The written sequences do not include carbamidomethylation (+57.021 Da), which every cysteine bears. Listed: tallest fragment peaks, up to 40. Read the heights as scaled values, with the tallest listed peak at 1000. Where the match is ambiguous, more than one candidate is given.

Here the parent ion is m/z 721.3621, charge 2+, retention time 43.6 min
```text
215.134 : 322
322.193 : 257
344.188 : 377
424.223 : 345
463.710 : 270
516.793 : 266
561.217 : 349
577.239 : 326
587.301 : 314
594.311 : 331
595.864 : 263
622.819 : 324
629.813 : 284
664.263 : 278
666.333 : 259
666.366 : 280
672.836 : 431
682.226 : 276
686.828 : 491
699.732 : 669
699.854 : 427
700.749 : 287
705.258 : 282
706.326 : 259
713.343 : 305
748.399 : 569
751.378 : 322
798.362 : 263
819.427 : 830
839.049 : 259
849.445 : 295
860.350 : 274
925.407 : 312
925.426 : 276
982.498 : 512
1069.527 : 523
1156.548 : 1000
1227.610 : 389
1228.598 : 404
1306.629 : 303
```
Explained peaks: y3-H2O = 344.188 | y6 = 748.399 | y7 = 819.427 | y8 = 982.498 | y9 = 1069.527 | y10 = 1156.548 | y11 = 1227.610
Match: TLASSYASWIQSK [99%]
Mods: none
Molecular formula: C65H100N16O21
Observed mass: 1440.710 Da

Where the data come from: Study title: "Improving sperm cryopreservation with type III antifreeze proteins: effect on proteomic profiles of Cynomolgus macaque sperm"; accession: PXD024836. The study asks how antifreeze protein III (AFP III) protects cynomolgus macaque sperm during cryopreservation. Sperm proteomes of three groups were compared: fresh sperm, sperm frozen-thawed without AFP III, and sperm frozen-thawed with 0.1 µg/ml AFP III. The sample: organism: Macaca fascicularis; material: sperm. The peptides come from proteins digested with trypsin. Run on timsTOF Pro.